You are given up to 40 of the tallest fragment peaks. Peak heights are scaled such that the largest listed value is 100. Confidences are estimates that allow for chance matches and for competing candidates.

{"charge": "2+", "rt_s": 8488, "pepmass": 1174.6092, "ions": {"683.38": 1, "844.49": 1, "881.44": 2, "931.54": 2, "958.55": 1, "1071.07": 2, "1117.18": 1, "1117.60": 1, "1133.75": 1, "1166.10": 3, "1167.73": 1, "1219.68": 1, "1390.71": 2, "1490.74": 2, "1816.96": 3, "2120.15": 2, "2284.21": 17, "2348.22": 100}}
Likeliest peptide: DLGM[Oxidation]VTILVQDTDTALKELEK
Match probability: 0.60
Also possible: n/a
Peak assignments: {"parent": 2348.22, "parent-NH3 2+": 1166.10, "y(16)": 1816.96, "y(12)": 1390.71, "y(8)": 931.54, "y(19)": 2120.15, "b(9)": 958.55}

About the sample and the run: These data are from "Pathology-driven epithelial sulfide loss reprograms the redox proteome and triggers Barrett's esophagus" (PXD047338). Species: Homo sapiens. Proteolysis: trypsin. These spectra were measured on timsTOF Pro 2.